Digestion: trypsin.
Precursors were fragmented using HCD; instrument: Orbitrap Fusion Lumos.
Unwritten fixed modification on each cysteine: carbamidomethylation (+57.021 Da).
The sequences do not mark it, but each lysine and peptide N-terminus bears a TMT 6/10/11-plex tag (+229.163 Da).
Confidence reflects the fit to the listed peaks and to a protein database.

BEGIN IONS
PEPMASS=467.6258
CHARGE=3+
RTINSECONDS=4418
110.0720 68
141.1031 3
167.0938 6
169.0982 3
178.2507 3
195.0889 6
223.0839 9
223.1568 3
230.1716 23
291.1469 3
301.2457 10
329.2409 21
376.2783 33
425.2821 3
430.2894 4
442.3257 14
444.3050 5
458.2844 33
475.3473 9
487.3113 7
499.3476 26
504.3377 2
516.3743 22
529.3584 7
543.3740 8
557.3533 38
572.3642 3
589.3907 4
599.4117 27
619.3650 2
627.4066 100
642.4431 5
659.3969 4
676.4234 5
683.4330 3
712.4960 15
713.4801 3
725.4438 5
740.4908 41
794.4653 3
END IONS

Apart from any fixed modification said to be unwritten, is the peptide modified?
None to report.

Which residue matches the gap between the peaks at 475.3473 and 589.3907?
Observed difference: 114.0434. Matching residue: asparagine (N). Residue mass: 114.0429.

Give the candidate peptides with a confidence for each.
VEVPASNVK (prob. 99%)

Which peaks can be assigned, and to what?
376.2783  y1
475.3473  y2
589.3907  y3
676.4234  y4
329.2409  b1
458.2844  b2
557.3533  b3
725.4438  b5
572.3642  y3-NH3
659.3969  y4-NH3
794.4653  b6-H2O
301.2457  a1
430.2894  a2
529.3584  a3
230.1716  intact tag

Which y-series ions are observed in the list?
y1, y2, y3 and y4.

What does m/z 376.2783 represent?
The identity of the m/z 376.2783 peak is y1: the last residue (K), charge 1+.

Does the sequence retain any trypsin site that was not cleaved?
Missed sites: 0.

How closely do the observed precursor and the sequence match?
The calculated m/z equals 467.6220; accordingly, the error equals +8.2 ppm.